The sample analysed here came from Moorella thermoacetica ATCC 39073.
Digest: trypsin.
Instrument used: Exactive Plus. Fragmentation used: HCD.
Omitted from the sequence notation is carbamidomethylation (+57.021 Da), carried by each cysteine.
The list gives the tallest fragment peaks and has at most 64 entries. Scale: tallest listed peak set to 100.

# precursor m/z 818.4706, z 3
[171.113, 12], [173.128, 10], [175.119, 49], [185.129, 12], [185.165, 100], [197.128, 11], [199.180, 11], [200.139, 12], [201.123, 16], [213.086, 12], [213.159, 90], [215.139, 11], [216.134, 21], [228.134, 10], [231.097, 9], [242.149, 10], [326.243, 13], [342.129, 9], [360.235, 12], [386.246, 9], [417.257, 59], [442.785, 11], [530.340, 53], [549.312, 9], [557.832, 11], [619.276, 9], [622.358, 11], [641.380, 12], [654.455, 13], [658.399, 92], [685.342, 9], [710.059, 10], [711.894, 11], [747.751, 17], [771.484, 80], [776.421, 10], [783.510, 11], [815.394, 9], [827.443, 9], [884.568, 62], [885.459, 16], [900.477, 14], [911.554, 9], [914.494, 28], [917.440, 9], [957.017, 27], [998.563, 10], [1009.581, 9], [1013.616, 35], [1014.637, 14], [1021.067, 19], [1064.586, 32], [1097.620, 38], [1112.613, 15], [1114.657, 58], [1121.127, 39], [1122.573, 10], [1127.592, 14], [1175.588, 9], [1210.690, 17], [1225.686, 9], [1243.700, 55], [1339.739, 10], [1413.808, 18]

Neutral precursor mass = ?
First m/z − 1.00728, then × 3: 2452.390 Da.

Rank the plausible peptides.
IVLSKLEQEGIETELIQLGGKR, probability 0.99

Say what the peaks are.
[(175.119, "y(1)"), (360.235, "y(3)"), (417.257, "y(4)"), (530.340, "y(5)"), (658.399, "y(6)"), (771.484, "y(7)"), (386.246, "y(7)++"), (884.568, "y(8)"), (442.785, "y(8)++"), (1013.616, "y(9)"), (1114.657, "y(10)"), (557.832, "y(10)++"), (1243.700, "y(11)"), (622.358, "y(11)++"), (1413.808, "y(13)"), (900.477, "y(16)++"), (957.017, "y(17)++"), (1021.067, "y(18)++"), (1064.586, "y(19)++"), (710.059, "y(19)+++"), (1121.127, "y(20)++"), (747.751, "y(20)+++"), (213.159, "b(2)"), (326.243, "b(3)"), (654.455, "b(6)"), (911.554, "b(8)"), (1097.620, "b(10)"), (549.312, "b(10)++"), (1339.739, "b(12)"), (1225.686, "y(11)-H2O"), (827.443, "y(15)-NH3++"), (1112.613, "y(20)-NH3++"), (711.894, "b(13)-H2O++"), (776.421, "b(14)-H2O++"), (185.165, "a(2)"), (171.113, "internal GI"), (173.128, "internal LS-CO"), (201.123, "internal LS"), (213.086, "internal ET-H2O"), (216.134, "internal SK"), (228.134, "internal LGG"), (231.097, "internal ET"), (242.149, "internal IQ")]